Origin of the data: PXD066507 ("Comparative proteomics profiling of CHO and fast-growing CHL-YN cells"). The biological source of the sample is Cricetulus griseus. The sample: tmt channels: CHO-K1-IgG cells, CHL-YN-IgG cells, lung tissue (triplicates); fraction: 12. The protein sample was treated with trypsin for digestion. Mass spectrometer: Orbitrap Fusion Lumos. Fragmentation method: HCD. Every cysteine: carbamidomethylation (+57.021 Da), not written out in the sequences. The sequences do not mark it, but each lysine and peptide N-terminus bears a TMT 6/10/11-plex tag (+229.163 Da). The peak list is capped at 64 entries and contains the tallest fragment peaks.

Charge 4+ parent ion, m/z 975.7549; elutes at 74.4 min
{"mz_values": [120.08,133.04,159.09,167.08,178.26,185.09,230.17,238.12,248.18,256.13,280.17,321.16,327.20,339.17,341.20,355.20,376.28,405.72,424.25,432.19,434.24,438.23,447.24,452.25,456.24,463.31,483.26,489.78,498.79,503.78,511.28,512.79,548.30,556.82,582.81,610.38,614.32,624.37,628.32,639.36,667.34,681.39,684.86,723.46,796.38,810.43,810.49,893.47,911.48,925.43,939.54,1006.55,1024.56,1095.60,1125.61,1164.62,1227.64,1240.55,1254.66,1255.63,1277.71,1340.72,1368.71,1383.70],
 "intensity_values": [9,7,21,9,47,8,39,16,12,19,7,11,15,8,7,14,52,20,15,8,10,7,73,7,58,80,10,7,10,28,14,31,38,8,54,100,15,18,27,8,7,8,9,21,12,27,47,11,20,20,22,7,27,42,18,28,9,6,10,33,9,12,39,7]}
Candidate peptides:
- GHSLGETLACLPSAVQPGPSLSQEEWESLFSK [very high, 99%]
Molecular formula: C167[13C]8H273N41[15N]2O55S; Intensity explained: 79%; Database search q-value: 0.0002; Residues whose order the peaks leave open: G1-H2, P12-Q23
Ions assigned: 120.08 [F immonium]; 133.04 [C(cam) immonium]; 159.09 [W immonium]; 167.08 [internal-PS-H2O]; 185.09 [internal-PS]; 230.17 [cleaved tag]; 238.12 [internal-PSA-H2O]; 256.13 [internal-PSA]; 339.17 [internal-PGPS]; 341.20 [b5^2]; 355.20 [internal-PSAV]; 376.28 [y1]; 405.72 [b6^2]; 424.25 [b2]; 447.24 [b7-H2O^2]; 452.25 [internal-PGPSL]; 456.24 [b7^2]; 463.31 [y2]; 483.26 [internal-PSAVQ]; 503.78 [b8-H2O^2]; 511.28 [b3]; 512.79 [b8^2]; 548.30 [b9^2]; 610.38 [y3]; 624.37 [b4]; 628.32 [b10^2]; 681.39 [b5]; 684.86 [b11^2]; 723.46 [y4]; 810.43 [b6]; 810.49 [y5]; 893.47 [b7-H2O]; 911.48 [b7]; 939.54 [y6]; 1006.55 [b8-H2O]; 1024.56 [b8]; 1095.60 [b9]; 1125.61 [y7]; 1227.64 [a10]; 1254.66 [y8]; 1255.63 [b10]; 1340.72 [a11]; 1368.71 [b11]; 1383.70 [y9]